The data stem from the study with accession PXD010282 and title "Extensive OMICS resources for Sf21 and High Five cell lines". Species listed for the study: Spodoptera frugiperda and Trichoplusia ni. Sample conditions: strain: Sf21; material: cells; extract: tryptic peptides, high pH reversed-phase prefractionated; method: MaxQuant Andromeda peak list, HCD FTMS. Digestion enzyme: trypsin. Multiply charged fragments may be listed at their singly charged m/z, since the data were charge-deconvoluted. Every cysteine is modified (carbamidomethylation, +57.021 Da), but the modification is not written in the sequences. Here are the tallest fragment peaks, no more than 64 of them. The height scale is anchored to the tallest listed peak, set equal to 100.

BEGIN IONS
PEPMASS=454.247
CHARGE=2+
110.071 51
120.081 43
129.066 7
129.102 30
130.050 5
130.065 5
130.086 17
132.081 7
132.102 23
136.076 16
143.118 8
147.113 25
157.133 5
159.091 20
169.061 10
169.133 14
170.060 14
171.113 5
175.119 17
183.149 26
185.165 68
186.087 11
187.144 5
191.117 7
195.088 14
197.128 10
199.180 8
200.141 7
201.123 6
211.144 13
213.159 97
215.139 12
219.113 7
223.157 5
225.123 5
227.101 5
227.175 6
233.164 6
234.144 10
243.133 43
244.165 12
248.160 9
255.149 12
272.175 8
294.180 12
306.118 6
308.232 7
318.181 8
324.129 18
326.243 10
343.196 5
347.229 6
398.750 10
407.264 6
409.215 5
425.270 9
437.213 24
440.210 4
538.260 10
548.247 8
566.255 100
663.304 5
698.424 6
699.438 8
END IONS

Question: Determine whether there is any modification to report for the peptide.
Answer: No, there is none to report.

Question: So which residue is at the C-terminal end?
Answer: L/I (leucine or isoleucine).

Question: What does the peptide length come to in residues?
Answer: 8 residues in total.

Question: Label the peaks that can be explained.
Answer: imm H at 110.071; y1 at 132.102; b2 at 195.088; b4 2+ at 219.113; y2-H2O at 227.175; b3-H2O at 306.118; b3 at 324.129; a4 at 409.215; b4 at 437.213; a5 at 538.260; b5-H2O at 548.247; b5 at 566.255; b6 at 663.304

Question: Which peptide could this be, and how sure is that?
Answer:
1) HGELEPLL	firm, 99%